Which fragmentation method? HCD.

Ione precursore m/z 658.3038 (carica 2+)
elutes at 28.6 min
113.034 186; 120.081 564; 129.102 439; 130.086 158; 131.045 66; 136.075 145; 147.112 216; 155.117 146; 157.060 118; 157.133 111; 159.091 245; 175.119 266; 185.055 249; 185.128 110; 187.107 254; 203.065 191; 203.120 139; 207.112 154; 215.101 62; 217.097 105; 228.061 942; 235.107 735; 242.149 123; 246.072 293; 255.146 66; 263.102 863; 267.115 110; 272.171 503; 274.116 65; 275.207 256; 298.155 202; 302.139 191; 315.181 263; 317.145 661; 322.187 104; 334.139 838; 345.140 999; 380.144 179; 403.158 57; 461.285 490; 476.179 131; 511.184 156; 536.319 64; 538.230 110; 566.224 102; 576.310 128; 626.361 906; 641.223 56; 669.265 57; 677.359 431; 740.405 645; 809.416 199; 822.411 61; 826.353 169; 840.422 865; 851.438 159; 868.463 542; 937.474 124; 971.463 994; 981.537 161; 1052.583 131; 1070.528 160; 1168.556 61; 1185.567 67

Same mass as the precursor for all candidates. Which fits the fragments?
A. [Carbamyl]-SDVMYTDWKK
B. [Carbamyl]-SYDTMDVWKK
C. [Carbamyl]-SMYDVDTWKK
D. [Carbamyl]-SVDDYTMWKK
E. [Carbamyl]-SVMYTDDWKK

Candidate A.

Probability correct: 99%
What each peak is:
  129.10 y(1)-H2O
  130.09 y(1)-NH3
  131.05 b(1)
  136.08 immonium Y
  147.11 y(1)
  159.09 immonium W
  187.11 int(DV-CO)
  215.10 int(DV)
  228.06 b(2)-H2O
  246.07 b(2)
  275.21 y(2)
  315.18 int(WK)
  317.15 a(3)
  345.14 b(3)
  380.14 int(YTD)
  403.16 int(TDW)
  461.29 y(3)
  476.18 b(4)
  511.18 int(MYTD)
  566.22 int(YTDW)
  576.31 y(4)
  677.36 y(5)
  822.41 y(6)-H2O
  840.42 y(6)
  971.46 y(7)
  1070.53 y(8)
  1185.57 y(9)